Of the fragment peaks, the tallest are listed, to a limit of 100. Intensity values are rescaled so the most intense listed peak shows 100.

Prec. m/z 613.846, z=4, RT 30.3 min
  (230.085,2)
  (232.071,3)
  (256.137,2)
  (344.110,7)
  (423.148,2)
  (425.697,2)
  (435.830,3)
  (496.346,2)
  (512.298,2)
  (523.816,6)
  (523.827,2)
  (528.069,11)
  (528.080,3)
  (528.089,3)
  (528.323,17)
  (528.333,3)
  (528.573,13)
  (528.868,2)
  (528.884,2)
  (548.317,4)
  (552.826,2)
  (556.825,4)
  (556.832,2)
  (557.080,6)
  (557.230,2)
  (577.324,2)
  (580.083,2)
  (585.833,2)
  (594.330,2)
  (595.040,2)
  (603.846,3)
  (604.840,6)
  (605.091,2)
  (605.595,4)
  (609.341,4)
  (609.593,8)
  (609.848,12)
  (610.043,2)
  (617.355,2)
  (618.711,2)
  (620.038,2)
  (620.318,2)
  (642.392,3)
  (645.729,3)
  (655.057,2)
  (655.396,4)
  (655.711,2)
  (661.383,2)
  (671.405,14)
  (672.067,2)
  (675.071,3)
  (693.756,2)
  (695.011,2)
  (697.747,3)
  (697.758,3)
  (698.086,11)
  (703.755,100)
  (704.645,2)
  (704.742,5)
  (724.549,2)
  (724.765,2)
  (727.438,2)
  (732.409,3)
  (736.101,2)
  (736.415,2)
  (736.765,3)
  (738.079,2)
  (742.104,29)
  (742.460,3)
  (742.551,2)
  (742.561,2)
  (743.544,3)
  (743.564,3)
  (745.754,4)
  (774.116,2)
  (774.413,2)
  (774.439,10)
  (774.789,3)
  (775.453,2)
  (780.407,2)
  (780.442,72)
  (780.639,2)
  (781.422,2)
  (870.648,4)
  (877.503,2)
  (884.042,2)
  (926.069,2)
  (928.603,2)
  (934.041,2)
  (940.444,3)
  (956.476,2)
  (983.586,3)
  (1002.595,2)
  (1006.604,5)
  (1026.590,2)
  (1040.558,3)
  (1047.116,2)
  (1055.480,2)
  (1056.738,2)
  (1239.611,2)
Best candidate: (ac)-ADDPSAADRNVEIWKIKKLIK
Certainty: 0.99
Theoretical neutral mass: 2451.3486 Da
Intensity explained: 62%
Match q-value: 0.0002
Species: Mus musculus
Residues whose order the peaks leave open: D8-I13, I16-K18, L19-K21
Peak labels: 742.551 [y6], 870.648 [y7], 435.830 [y7(2+)], 1056.738 [y8], 528.868 [y8(2+)], 595.040 [y14(3+)], 618.711 [y15(3+)], 642.392 [y16(3+)], 1006.604 [y17(2+)], 671.405 [y17(3+)], 703.755 [y18(3+)], 528.069 [y18(4+)], 742.104 [y19(3+)], 556.825 [y19(4+)], 780.442 [y20(3+)], 344.110 [b3], 1040.558 [b18(2+)], 423.148 [b4-18], 609.341 [p-18(4+)], 609.593 [p-17(4+)], 528.323 [y18(4+) M+1], 528.573 [y18(4+) M+2], 557.080 [y19(4+) M+1], 609.848 [p-17(4+) M+1]

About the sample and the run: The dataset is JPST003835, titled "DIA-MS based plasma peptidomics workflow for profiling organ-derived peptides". Species of origin: Mus musculus. Endogenous peptide extraction from mouse plasma (6 µL equivalent) and organs (400 µg equivalent); timsTOF HT LC-MS with DDA and DIA acquisition; some liver DDA runs compare precursor charge ranges 1-5 and 2-5. Conditions of this sample: material: liver; extract: endogenous peptide extract. The workflow contained no protease digestion step. Mass spectrometer used: timsTOF HT.